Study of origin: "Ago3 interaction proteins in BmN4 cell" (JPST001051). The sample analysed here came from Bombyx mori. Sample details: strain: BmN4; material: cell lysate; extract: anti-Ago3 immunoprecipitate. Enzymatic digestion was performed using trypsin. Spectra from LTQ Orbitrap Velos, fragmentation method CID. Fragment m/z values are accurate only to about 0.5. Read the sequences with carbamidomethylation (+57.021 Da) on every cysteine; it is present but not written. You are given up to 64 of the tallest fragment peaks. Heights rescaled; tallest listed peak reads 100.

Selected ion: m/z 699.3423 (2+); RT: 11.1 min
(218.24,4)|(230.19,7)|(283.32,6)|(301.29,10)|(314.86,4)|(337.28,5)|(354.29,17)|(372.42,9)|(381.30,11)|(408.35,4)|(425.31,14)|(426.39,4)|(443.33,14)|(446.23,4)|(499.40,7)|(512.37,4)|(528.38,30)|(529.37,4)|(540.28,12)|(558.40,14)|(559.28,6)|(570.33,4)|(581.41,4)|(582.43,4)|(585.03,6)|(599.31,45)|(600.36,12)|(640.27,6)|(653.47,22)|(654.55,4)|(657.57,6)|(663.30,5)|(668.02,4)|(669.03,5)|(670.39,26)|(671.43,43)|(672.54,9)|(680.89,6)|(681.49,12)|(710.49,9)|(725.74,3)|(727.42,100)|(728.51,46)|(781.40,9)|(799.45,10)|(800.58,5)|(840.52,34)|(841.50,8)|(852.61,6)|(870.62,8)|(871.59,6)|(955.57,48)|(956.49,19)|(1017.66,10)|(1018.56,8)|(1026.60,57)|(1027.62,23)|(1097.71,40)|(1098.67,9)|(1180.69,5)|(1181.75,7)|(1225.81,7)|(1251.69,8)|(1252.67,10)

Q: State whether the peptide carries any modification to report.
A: Yes, report oxidation on M12.

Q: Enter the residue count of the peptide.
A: Residues: 15.

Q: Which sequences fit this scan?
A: TAGAAADLGAAM(+15.99)YAK 0.99

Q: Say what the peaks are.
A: 727.42 is y7, 1026.60 is y10, 955.57 is y9, 599.31 is y5, 671.43 is b8, 1097.71 is y11, 840.52 is y8, 528.38 is y4, 670.39 is y6, 1027.62 is y10 isotope, 653.47 is b8-H2O, 956.49 is y9 isotope, 354.29 is b5-H2O, 425.31 is b6-H2O, 558.40 is b7, 443.33 is b6, 600.36 is y5 isotope, 540.28 is b7-H2O or y11-H2O 2+, 381.30 is y3, 799.45 is b10, 1017.66 is b12, 301.29 is b4, 372.42 is b5, 781.40 is b10-H2O, 672.54 is b8 isotope, 710.49 is b9-H2O, 1098.67 is y11 isotope, 870.62 is b11, 1018.56 is b12 isotope, 1251.69 is b14, 841.50 is y8 isotope, 1225.81 is y13, 230.19 is b3, 283.32 is b4-H2O, 559.28 is b7 isotope, 585.03 is y12 2+, 852.61 is b11-H2O, 871.59 is b11 isotope, 800.58 is b10 isotope, 1180.69 is b13, 218.24 is y2, 581.41 is y5-H2O, 654.55 is b8-H2O isotope, 426.39 is b6-H2O isotope, 529.37 is y4 isotope